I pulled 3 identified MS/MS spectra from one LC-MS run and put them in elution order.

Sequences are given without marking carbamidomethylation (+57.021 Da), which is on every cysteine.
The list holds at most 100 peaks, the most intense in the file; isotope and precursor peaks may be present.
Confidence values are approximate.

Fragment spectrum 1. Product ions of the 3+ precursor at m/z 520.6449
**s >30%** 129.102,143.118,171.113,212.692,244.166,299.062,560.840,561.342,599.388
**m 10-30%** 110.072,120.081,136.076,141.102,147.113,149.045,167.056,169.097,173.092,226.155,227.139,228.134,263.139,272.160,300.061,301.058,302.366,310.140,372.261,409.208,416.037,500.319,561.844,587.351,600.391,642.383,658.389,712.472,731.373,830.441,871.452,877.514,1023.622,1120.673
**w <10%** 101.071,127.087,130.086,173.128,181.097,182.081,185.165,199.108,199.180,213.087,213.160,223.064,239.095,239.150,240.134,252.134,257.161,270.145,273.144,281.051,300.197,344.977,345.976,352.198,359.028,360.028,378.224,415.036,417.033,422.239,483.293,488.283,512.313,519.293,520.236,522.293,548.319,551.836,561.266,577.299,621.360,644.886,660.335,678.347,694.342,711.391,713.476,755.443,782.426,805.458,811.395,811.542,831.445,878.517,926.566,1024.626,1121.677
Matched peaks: [(147.113, "y1"), (244.166, "y2"), (372.261, "y3"), (500.319, "y4"), (599.388, "y5"), (300.197, "y5(2+)"), (712.472, "y6"), (811.542, "y7"), (926.566, "y8"), (1023.622, "y9"), (512.313, "y9(2+)"), (1120.673, "y10"), (560.840, "y10(2+)"), (644.886, "y12(2+)"), (171.113, "b2"), (272.160, "b3"), (129.102, "y1-H2O"), (130.086, "y1-NH3"), (226.155, "y2-H2O"), (227.139, "y2-NH3"), (483.293, "y4-NH3"), (551.836, "y10-H2O(2+)"), (587.351, "y11-H2O(2+)"), (422.239, "b5-H2O"), (731.373, "b8-H2O"), (830.441, "b9-H2O"), (143.118, "a2"), (141.102, "int(PA-CO)"), (169.097, "int(PA)"), (173.092, "int(AT)"), (181.097, "int(TP-H2O)"), (185.165, "int(VI-CO)"), (199.108, "int(TP)"), (213.087, "int(PD)"), (213.160, "int(VI)"), (228.134, "int(VQ)"), (252.134, "int(ATP-H2O)"), (257.161, "int(QK)"), (270.145, "int(ATP)"), (310.140, "int(PPD)"), (409.208, "int(PPDV)"), (522.293, "int(PPDVI)"), (577.299, "int(PAPPDV)"), (621.360, "int(PPDVIV)"), (101.071, "immonium Q"), (561.342, "y10(2+) isotope"), (561.844, "y10(2+) 2nd isotope"), (600.391, "y5 isotope"), (713.476, "y6 isotope"), (831.445, "b9-H2O isotope"), (1024.626, "y9 isotope"), (1121.677, "y10 isotope")]
First choice: VATPAPPDVIVQKPK (confidence 0.99)
Share of listed intensity explained: 64%
Bonds covered: 12 of 14
Neutral mass: 1558.913 Da
Cleavage: one end was not made by the enzyme

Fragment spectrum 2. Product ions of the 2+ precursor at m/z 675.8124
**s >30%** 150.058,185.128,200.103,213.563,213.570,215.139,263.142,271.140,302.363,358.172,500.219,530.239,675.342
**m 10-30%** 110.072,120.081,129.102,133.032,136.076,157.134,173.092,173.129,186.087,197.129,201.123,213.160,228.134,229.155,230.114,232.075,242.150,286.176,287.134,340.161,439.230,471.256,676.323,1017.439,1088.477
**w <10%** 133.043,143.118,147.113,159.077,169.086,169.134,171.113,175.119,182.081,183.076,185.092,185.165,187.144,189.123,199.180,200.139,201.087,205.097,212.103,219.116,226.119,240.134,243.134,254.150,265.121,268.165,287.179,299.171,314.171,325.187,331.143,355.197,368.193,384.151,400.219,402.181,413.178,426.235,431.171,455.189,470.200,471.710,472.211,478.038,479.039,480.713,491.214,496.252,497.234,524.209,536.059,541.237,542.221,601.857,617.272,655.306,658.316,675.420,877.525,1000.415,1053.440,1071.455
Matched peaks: [(150.058, "y1"), (263.142, "y2"), (200.103, "b2"), (271.140, "b3"), (431.171, "b4"), (530.239, "b5"), (617.272, "b6"), (1017.439, "b11"), (1088.477, "b12"), (183.076, "b2-NH3"), (1000.415, "b11-NH3"), (1071.455, "b12-NH3"), (212.103, "int(TGA-H2O)"), (230.114, "int(TGA)"), (242.150, "int(GAL)"), (331.143, "int(ACV)"), (133.043, "immonium C(cam)")]
First choice: AQACVSAGNTGALM (confidence 0.99)
Share of listed intensity explained: 30%
Bonds covered: 8 of 13
Neutral mass: 1349.610 Da
Cleavage: one end was not made by the enzyme

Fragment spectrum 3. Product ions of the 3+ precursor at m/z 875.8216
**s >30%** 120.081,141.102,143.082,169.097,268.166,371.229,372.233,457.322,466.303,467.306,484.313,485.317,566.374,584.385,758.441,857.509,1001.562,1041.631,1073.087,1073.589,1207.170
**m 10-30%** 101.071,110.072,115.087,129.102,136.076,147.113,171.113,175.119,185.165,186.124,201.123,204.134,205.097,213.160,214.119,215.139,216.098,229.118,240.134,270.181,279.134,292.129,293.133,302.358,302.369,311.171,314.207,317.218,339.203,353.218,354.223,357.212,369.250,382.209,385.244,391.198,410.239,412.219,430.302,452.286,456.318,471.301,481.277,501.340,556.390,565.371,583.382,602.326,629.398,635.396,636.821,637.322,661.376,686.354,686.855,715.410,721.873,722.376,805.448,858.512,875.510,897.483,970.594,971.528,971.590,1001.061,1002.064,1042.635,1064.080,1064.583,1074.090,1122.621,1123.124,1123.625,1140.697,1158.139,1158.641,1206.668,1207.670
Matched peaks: [(147.113, "y1"), (204.134, "y2"), (317.218, "y3"), (430.302, "y4"), (501.340, "y5"), (629.398, "y6"), (758.441, "y7"), (857.509, "y8"), (970.594, "y9"), (1041.631, "y10"), (1140.697, "y11"), (1001.061, "y19(2+)"), (1073.087, "y21(2+)"), (1122.621, "y22(2+)"), (1158.139, "y23(2+)"), (1206.668, "y24(2+)"), (143.082, "b2"), (214.119, "b3"), (311.171, "b4"), (382.209, "b5"), (481.277, "b6"), (129.102, "y1-H2O"), (484.313, "y5-NH3"), (1064.080, "y21-H2O(2+)"), (115.087, "a2"), (186.124, "a3"), (240.134, "int(AAP)"), (268.166, "int(PAV)"), (339.203, "int(APAV)"), (412.219, "int(PAVGS)"), (101.071, "immonium Q"), (110.072, "immonium H"), (858.512, "y8 isotope"), (971.590, "y9 isotope"), (1001.562, "y19(2+) isotope"), (1002.064, "y19(2+) 2nd isotope"), (1042.635, "y10 isotope"), (1064.583, "y21-H2O(2+) isotope"), (1073.589, "y21(2+) isotope"), (1074.090, "y21(2+) 2nd isotope"), (1123.124, "y22(2+) isotope"), (1123.625, "y22(2+) 2nd isotope"), (1158.641, "y23(2+) isotope"), (1207.170, "y24(2+) isotope"), (1207.670, "y24(2+) 2nd isotope")]
First choice: AAAPAVGSPGLHAEQQVALVEQALLGK (confidence 0.99)
Share of listed intensity explained: 46%
Bonds covered: 17 of 26
Neutral mass: 2624.443 Da
Cleavage: one end was not made by the enzyme

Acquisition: The sample was obtained from Legionella pneumophila. Enzyme used for proteolysis: trypsin. MS instrument: Q Exactive | fragmentation: HCD.